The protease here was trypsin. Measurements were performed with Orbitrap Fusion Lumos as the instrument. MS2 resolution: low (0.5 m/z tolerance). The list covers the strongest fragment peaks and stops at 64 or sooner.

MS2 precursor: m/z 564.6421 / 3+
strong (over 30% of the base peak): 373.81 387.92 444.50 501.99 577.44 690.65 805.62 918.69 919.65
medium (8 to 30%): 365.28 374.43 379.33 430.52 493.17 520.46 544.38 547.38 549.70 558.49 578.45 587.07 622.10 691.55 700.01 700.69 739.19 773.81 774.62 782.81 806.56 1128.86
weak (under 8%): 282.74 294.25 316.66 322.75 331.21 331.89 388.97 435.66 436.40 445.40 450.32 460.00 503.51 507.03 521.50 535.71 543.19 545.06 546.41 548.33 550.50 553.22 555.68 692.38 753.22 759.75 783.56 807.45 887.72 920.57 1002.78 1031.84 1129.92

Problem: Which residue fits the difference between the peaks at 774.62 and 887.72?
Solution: The gap amounts to 113.10; the matching residue is leucine or isoleucine (L/I) at residue mass 113.08.

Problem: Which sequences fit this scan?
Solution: KSPHNPIIDLGPEFK [near certain, 99%]

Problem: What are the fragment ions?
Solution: 918.69 is y8 | 387.92 is b7(2+) | 805.62 is y7 | 444.50 is b8(2+) | 501.99 is b9(2+) | 577.44 is y5 | 919.65 is y8 M+1 | 690.65 is y6 or y12(2+) | 782.81 is y14(2+) | 806.56 is y7 M+1 | 587.07 is b11(2+) | 700.01 is b13(2+) | 774.62 is b7 | 739.19 is y13(2+) | 547.38 is b5-17 | 520.46 is y4 | 558.49 is b10(2+) | 773.81 is b14(2+) or y14-18(2+) | 549.70 is b10-18(2+) | 578.45 is y5 M+1 | 1128.86 is y10 | 493.17 is b9-18(2+) or y13(3+) | 622.10 is y11(2+) | 294.25 is y2 | 460.00 is y8(2+) | 450.32 is b4 | 548.33 is b5-17 M+1 | 521.50 is y4 M+1 | 1129.92 is y10 M+1 | 887.72 is b8 | 546.41 is b5-18 | 1002.78 is b9 | 1031.84 is y9 | 503.51 is y4-17

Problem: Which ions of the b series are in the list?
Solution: b4, b7, b8, b9, b10, b11 and b13.

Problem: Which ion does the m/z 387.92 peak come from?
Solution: The identity of the m/z 387.92 peak is b7(2+): the first 7 residues (KSPHNPI), charge 2+.